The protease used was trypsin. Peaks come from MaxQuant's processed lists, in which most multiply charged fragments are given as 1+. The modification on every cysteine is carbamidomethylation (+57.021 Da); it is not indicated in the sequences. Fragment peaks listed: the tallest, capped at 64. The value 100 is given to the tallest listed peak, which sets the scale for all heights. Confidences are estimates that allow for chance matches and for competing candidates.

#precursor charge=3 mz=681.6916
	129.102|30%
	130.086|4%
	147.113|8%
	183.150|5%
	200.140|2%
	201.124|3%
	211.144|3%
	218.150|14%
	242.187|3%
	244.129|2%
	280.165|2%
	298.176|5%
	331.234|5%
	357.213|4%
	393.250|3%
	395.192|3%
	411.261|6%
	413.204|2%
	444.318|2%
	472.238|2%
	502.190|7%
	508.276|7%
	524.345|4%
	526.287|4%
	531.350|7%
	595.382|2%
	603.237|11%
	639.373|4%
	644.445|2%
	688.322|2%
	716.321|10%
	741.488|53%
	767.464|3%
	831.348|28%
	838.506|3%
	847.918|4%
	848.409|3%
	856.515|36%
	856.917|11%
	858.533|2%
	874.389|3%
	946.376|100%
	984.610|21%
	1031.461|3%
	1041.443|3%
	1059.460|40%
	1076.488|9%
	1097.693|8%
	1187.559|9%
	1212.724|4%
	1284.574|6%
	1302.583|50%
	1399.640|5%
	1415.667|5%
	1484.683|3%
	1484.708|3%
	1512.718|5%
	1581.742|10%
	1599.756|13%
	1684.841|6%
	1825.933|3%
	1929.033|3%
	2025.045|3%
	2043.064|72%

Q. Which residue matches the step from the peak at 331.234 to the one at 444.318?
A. A difference of 113.084 is observed; it matches leucine or isoleucine (L/I), residue mass 113.084.

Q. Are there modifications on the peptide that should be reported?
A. No modification to report.

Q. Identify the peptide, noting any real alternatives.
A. DRDDTIDDLKDPISLIAK
Confidence in the match: 0.99

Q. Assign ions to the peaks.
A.
  129.10 y1-H2O
  130.09 y1-NH3
  147.11 y1
  183.15 int PI-CO
  200.14 y2-H2O
  201.12 y2-NH3
  211.14 int PI
  218.15 y2
  242.19 int LK
  244.13 int KD
  280.17 int PIS-H2O
  298.18 int PIS
  331.23 y3
  357.21 int DLK
  411.26 int PISL
  413.20 int DPIS
  444.32 y4
  472.24 int DDLK
  502.19 b4
  524.35 int PISLI
  531.35 y5
  595.38 int PISLIA
  603.24 b5
  716.32 b6
  741.49 y7
  831.35 b7
  838.51 y8-H2O
  847.92 b15-H2O^2+
  848.41 b15-NH3^2+
  856.52 y8
  856.92 b15^2+
  946.38 b8
  984.61 y9
  1031.46 a9
  1041.44 b9-H2O
  1059.46 b9
  1097.69 y10
  1187.56 b10
  1212.72 y11
  1284.57 b11-H2O
  1302.58 b11
  1399.64 b12
  1512.72 b13
  1581.74 b14-H2O
  1599.76 b14
  1825.93 b16
  2043.06 p

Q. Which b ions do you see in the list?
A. b4, b5, b6, b7, b8, b9, b10, b11, b12, b13, b14, b15 and b16.